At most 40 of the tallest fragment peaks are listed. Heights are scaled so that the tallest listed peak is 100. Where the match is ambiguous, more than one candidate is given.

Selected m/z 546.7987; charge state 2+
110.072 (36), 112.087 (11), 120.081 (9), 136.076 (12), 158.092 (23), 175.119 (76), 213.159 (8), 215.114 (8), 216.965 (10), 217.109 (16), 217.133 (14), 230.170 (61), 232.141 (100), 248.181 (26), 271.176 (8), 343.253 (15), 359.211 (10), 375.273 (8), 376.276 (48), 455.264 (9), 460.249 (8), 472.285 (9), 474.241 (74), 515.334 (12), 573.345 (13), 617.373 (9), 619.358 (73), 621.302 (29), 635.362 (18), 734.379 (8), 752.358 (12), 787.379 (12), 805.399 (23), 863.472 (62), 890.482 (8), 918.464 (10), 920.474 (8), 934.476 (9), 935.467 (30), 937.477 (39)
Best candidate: (+229.16)-EDFPSLR (fairly confident)
Molecular formula: C46[13C]4H78N11[15N]O15
Calculated monoisotopic mass: 1091.5814 Da
Precursor mass error: +1.3 ppm
Intensity explained: 46%
Cleavages seen: 5 of 6
Order not fixed by the main ion series: P4-S5
Peaks accounted for: 175.12 y1 | 474.24 b2 | 619.36 y5 | 230.17 cleaved tag | 621.30 b3 | 805.40 b5 | 158.09 y1-NH3 | 787.38 b5-H2O | 112.09 imm. R-NH3 | 359.21 b1 | 918.46 b6 | 472.29 y4 | 120.08 imm. F | 455.26 y4-NH3 | 271.18 y2-NH3 | 890.48 a6 | 734.38 y6

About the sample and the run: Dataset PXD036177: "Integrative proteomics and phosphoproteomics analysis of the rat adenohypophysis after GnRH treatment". Derived from Rattus norvegicus. Sample conditions: material: adenohypophysis; multiplexed conditions: negative control and GnRH (gonadorelin) treated. Digestion of the proteins employed trypsin. Fragmentation: HCD; instrument: Q Exactive HF.